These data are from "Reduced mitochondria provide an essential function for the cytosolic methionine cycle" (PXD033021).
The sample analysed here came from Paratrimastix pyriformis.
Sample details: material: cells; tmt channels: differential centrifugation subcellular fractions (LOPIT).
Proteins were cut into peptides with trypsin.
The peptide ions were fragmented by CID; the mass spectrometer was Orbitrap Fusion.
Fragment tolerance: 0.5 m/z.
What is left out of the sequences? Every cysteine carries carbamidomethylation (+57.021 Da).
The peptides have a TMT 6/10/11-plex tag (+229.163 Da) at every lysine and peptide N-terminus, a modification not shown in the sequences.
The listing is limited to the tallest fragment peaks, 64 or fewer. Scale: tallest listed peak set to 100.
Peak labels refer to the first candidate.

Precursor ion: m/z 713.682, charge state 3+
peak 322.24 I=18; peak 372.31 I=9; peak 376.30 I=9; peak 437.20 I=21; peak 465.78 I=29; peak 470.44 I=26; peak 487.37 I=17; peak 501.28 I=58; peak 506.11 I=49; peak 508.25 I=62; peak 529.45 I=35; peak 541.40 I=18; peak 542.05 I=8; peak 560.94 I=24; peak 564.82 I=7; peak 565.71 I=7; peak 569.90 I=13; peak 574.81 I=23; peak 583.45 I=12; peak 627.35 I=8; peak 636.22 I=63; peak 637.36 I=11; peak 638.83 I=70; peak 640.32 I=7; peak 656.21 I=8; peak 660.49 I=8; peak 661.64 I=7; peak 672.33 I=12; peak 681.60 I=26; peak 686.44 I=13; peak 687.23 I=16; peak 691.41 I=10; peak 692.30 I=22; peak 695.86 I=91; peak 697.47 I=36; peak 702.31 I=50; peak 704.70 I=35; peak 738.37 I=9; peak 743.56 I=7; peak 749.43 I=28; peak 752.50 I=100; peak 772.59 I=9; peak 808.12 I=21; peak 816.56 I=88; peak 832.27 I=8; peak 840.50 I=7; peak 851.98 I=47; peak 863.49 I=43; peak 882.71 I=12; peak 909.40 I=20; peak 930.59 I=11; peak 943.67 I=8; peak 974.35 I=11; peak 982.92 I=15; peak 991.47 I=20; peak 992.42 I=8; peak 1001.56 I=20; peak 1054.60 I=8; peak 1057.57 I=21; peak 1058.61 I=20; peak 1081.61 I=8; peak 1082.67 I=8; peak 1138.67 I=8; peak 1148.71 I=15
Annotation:
m/z 322.24: y2
m/z 437.20: y3
m/z 508.25: y4
m/z 636.22: y5
m/z 749.43: y6
m/z 863.49: y7
m/z 991.47: y8
m/z 1138.67: y9
m/z 569.90: y9 2+
m/z 691.41: y12 2+
m/z 627.35: b3
m/z 930.59: b6
m/z 465.78: b6 2+
m/z 1001.56: b7
m/z 501.28: b7 2+
m/z 1148.71: b8
m/z 574.81: b8 2+
m/z 638.83: b9 2+
m/z 695.86: b10 2+
m/z 752.50: b11 2+
m/z 816.56: b12 2+
m/z 851.98: b13 2+
m/z 909.40: b14 2+
m/z 982.92: b15 2+
m/z 487.37: y8-H2O 2+
m/z 560.94: y9-H2O 2+
m/z 565.71: b8-H2O 2+
m/z 743.56: b11-H2O 2+
m/z 637.36: y5 13C
m/z 992.42: y8 13C
Best match: HLFMGDAFQNLQADM(ox)R (confidence 0.99)
Chemical formula: C90[13C]4H144N25[15N]O27S2; Monoisotopic mass: 2138.0240 Da; Bonds covered: 12 of 15; Neutral mass: 2138.024 Da; Residues whose order the peaks leave open: H1-F3, G5-D6